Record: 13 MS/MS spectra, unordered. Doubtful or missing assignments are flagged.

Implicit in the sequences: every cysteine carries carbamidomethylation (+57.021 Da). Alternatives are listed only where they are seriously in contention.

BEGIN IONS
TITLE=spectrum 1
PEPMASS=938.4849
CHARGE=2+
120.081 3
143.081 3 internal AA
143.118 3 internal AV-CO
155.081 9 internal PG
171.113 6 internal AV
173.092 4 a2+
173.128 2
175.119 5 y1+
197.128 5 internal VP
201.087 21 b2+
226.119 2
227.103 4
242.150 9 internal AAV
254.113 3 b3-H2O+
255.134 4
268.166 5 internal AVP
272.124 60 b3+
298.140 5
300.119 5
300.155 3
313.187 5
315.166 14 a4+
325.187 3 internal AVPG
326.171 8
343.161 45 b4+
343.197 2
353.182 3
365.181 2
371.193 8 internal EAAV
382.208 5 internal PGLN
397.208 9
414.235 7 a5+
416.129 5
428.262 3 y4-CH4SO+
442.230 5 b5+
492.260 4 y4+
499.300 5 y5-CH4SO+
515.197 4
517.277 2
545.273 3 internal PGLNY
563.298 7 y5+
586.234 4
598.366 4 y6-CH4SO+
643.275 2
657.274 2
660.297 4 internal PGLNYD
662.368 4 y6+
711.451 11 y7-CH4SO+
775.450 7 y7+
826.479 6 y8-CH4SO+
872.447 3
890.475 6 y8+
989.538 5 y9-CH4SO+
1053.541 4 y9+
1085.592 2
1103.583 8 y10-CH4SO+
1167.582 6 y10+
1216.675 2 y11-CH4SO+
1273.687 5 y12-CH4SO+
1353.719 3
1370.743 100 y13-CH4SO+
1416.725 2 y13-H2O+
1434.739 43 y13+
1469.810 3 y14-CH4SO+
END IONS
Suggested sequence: AEAAVPGLNYDLVAGIM[Oxidation]R 0.99
Modifications: oxidation on M17
Molecular formula: C82H134N22O26S
Intensity explained: 85%
Measured neutral mass: 1874.955 Da

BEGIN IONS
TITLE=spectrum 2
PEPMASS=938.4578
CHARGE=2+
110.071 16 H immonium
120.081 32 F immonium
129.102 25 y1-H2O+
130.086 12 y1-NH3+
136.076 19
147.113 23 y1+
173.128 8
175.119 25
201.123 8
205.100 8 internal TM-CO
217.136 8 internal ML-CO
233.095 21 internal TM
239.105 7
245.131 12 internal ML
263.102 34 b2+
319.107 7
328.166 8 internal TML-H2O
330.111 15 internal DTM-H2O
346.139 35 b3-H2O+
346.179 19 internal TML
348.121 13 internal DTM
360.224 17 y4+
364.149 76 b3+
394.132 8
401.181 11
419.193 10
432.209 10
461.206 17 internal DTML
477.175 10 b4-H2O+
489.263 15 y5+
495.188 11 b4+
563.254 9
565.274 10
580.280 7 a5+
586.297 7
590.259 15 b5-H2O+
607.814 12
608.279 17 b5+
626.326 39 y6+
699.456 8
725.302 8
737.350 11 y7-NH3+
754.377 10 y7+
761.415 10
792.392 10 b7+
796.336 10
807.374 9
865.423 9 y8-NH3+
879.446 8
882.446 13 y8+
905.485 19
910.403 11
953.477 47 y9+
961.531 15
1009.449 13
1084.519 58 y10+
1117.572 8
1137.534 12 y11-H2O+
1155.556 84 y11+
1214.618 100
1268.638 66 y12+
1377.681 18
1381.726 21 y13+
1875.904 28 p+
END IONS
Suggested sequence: FDTMLLAMAQQHEGGVK 0.99
Modifications: none
Molecular formula: C81H130N22O25S2
Intensity explained: 69%
Measured neutral mass: 1874.901 Da

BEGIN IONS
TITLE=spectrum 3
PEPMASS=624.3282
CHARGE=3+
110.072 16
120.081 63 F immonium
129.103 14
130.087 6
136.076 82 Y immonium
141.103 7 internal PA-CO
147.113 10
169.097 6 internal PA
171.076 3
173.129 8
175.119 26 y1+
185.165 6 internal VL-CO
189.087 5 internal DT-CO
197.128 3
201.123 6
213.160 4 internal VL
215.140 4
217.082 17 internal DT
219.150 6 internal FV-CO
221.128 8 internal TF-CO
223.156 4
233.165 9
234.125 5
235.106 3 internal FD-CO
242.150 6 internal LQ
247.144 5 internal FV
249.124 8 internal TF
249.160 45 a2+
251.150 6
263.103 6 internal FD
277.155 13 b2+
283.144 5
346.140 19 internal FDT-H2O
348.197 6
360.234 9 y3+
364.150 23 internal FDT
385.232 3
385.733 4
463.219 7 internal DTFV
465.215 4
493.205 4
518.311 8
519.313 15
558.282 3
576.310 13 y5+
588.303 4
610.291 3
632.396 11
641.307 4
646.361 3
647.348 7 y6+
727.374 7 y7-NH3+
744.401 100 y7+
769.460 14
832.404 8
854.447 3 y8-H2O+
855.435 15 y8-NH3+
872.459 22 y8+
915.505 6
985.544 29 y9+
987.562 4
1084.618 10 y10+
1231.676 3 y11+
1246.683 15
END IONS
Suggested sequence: LYFDTFVLQPASEGKR 0.99
Modifications: none
Molecular formula: C87H131N21O25
Intensity explained: 73%
Measured neutral mass: 1869.963 Da

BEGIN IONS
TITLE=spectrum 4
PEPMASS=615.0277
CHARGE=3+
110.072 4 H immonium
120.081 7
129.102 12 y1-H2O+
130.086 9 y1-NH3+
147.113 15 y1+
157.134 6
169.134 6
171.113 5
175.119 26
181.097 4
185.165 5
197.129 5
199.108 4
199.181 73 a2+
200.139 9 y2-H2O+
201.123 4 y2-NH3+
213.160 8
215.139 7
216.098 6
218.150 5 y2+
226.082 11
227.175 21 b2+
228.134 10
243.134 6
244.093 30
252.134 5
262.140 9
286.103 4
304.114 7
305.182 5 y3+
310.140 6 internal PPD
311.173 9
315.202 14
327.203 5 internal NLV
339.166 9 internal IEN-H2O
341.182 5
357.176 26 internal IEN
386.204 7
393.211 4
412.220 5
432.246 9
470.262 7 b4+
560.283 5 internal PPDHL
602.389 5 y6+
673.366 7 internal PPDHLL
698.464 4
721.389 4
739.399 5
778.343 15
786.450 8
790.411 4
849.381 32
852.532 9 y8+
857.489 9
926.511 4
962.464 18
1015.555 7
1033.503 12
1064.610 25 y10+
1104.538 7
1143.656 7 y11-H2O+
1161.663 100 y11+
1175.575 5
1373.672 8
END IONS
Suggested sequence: IIENLVPPDHLLLASAK 0.99
Modifications: none
Molecular formula: C85H143N21O24
Intensity explained: 50%
Measured neutral mass: 1842.061 Da

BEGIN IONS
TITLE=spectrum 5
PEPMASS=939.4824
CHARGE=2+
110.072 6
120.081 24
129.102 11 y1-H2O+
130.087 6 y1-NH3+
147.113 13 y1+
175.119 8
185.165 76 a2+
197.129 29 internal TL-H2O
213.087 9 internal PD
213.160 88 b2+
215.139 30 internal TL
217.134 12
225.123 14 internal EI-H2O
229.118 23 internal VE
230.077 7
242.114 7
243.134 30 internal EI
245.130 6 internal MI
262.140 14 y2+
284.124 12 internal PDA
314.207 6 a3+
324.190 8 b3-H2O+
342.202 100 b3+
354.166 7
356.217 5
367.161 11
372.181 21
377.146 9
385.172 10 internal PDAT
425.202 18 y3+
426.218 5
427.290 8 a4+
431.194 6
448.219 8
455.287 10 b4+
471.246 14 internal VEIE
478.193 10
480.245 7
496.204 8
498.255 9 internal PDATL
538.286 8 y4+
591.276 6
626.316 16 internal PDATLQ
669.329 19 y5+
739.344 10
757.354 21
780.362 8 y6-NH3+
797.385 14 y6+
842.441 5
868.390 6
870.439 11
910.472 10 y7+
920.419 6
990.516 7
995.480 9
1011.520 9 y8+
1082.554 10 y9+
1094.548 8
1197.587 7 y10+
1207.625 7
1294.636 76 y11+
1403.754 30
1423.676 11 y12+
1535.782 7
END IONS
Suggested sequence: IVEIEPDATLQMIYDK 0.99
Modifications: none
Molecular formula: C84H136N18O28S
Intensity explained: 71%
Measured neutral mass: 1876.950 Da

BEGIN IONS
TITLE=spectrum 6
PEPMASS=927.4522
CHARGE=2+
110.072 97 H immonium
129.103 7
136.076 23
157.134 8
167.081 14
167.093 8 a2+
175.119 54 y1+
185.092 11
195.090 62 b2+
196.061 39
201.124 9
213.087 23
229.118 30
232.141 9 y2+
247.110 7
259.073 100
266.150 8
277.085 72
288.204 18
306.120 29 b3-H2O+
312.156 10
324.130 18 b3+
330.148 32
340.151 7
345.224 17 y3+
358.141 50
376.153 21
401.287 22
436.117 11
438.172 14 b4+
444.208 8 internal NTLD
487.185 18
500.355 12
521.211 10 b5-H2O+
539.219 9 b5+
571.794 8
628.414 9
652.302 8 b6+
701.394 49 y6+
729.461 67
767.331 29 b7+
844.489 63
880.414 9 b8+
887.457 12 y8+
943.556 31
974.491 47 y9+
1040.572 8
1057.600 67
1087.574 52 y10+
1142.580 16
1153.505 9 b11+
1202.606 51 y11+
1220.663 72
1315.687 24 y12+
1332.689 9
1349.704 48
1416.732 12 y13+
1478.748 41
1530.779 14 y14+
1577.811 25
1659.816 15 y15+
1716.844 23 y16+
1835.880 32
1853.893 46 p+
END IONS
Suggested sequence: HGENTLDISADLNELGR 0.99
Modifications: none
Molecular formula: C76H124N24O30
Intensity explained: 41%
Measured neutral mass: 1852.890 Da

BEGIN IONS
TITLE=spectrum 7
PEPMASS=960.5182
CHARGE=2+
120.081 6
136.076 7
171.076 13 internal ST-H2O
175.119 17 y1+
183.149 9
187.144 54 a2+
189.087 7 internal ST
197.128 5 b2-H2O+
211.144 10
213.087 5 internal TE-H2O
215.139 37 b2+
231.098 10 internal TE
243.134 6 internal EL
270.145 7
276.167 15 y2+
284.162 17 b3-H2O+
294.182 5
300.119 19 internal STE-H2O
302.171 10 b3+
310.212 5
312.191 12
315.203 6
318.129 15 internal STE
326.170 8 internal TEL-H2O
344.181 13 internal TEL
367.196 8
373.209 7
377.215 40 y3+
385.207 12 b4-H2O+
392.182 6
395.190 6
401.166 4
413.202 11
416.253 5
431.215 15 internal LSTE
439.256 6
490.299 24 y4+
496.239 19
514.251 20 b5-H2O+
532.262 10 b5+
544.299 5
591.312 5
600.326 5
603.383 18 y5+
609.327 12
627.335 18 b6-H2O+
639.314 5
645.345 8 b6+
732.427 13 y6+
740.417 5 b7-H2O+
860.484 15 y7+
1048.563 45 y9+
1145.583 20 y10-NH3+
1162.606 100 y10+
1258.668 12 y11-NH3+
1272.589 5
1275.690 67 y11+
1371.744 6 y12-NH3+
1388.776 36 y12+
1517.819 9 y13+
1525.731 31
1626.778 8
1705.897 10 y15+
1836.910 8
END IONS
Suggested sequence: TLSTELLNSTQELLTTR 0.99
Modifications: none
Molecular formula: C81H142N22O31
Intensity explained: 77%
Measured neutral mass: 1919.022 Da

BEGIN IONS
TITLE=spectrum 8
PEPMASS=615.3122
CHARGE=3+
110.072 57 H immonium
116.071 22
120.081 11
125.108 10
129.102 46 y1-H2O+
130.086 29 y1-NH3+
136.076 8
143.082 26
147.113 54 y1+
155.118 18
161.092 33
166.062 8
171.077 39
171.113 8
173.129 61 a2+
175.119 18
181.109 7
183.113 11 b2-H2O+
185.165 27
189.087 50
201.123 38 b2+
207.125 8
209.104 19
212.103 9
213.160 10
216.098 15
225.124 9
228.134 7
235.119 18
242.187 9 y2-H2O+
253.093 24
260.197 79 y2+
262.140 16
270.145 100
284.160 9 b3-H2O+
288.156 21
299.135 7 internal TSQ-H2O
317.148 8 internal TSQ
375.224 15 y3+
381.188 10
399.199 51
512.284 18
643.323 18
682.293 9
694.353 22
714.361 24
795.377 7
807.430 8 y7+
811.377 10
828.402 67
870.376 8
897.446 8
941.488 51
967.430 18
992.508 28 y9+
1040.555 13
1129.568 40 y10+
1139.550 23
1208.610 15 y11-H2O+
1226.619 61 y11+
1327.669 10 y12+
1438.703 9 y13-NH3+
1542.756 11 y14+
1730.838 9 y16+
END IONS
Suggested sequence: LSTSQTPHGQTSMLDLK 0.99
Modifications: none
Molecular formula: C77H130N22O28S
Intensity explained: 41%
Measured neutral mass: 1842.915 Da

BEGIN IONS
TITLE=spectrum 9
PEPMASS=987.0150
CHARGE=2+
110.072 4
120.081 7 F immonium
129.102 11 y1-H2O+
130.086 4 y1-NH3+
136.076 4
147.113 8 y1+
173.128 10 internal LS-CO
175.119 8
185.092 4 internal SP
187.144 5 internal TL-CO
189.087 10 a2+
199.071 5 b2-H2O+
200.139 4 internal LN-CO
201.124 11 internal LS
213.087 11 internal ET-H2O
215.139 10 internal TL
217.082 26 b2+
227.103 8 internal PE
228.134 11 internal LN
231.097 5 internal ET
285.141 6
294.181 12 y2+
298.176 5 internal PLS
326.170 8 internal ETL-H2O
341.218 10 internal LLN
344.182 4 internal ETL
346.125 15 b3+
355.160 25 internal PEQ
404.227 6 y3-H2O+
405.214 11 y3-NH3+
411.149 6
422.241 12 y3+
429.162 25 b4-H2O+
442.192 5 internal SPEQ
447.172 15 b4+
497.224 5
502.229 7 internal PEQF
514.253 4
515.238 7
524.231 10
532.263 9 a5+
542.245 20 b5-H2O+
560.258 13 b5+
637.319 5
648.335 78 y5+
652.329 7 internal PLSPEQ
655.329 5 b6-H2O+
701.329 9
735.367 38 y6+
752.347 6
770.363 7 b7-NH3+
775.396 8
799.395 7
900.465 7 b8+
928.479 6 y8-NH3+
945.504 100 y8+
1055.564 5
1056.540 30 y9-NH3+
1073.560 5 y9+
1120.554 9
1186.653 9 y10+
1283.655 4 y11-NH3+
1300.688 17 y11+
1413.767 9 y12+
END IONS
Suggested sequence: SEETLLNLQPLSPEQFK 0.99
Modifications: none
Molecular formula: C88H141N21O30
Intensity explained: 87%
Measured neutral mass: 1972.015 Da

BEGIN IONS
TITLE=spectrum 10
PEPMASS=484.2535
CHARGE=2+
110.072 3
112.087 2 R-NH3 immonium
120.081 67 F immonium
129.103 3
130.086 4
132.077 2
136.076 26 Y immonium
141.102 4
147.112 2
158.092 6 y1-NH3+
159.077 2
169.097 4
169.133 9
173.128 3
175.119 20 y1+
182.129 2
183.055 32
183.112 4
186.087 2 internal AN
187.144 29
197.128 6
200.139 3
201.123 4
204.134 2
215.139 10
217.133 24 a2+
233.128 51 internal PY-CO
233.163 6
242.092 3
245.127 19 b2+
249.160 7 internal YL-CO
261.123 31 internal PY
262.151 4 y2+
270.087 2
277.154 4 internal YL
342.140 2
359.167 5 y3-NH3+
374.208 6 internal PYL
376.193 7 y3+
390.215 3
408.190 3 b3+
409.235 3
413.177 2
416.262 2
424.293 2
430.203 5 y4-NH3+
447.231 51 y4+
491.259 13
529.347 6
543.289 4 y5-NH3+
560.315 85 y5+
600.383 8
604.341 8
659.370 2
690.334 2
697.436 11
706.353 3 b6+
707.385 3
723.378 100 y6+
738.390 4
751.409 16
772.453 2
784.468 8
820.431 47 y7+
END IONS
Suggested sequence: FPYLANSR 0.99
Modifications: none
Molecular formula: C45H66N12O12
Intensity explained: 71%
Measured neutral mass: 966.492 Da

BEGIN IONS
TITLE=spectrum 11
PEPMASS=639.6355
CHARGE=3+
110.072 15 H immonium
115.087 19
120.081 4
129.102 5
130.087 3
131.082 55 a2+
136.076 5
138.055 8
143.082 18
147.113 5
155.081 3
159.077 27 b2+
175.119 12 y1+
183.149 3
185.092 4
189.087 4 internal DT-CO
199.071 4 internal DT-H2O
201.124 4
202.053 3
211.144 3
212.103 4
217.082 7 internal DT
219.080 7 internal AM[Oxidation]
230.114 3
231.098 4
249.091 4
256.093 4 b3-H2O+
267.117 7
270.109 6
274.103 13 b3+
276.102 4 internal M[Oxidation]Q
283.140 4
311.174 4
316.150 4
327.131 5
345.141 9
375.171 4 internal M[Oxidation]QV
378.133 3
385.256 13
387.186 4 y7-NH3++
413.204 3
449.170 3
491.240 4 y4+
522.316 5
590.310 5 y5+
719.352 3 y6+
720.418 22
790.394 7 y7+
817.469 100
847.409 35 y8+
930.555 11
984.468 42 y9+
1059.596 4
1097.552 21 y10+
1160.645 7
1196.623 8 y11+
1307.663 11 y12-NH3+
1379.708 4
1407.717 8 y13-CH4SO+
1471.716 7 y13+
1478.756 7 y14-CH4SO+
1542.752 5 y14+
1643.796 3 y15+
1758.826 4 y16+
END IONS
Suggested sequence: SADTAM[Oxidation]QVLHGAEVCGVR 0.99
Modifications: oxidation on M6
Molecular formula: C77H129N25O28S2
Intensity explained: 51%
Measured neutral mass: 1915.885 Da

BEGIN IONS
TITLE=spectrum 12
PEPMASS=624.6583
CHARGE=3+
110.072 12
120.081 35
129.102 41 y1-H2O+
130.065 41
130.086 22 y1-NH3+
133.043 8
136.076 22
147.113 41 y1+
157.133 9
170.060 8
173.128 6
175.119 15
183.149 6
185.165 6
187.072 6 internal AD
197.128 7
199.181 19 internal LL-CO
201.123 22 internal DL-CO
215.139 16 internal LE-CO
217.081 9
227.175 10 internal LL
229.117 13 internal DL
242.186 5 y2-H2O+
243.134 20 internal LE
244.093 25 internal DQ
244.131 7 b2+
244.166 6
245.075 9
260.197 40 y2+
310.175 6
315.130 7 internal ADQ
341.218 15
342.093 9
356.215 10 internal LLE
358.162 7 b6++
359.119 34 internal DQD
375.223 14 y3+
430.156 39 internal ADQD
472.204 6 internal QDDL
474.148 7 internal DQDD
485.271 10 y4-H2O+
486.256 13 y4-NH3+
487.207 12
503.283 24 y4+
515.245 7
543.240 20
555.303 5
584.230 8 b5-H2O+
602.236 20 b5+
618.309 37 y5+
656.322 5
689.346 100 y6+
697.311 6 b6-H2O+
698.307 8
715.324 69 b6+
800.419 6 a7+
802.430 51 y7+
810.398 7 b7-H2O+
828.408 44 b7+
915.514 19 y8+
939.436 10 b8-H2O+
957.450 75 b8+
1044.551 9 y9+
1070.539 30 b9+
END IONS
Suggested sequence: KDQDDLLELLADQDIK 0.99
Modifications: none
Molecular formula: C80H134N20O31
Intensity explained: 77%
Measured neutral mass: 1870.953 Da

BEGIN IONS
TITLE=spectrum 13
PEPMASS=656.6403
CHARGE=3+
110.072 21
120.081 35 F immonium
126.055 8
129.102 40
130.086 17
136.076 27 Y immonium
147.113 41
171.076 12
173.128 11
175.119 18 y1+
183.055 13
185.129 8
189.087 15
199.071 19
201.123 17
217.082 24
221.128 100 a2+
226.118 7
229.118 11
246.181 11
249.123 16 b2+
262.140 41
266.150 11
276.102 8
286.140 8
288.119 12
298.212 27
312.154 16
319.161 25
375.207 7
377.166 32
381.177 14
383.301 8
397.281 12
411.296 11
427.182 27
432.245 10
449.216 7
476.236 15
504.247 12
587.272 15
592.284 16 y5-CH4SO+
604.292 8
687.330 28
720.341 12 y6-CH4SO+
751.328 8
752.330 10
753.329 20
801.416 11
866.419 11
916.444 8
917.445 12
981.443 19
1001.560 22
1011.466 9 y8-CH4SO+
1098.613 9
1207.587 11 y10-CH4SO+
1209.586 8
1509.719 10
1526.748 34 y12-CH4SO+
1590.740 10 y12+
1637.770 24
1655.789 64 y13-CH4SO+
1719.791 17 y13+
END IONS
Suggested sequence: TFEYRPVYQQGM[Oxidation]NYR 0.45; else HGYVAQACDIM[Oxidation]IKSDDK picked at isotope +1 0.15
Another sequence also explains some of the peaks.
Measured neutral mass: 1966.899 Da

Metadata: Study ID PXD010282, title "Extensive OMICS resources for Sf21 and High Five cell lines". The study's record names Spodoptera frugiperda and Trichoplusia ni. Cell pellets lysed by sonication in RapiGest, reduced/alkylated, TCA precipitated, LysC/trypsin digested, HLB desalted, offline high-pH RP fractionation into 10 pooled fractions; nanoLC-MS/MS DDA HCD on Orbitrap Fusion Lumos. Peptides were produced with trypsin as the protease. Multiply charged fragments may be listed at their singly charged m/z, since the data were charge-deconvoluted.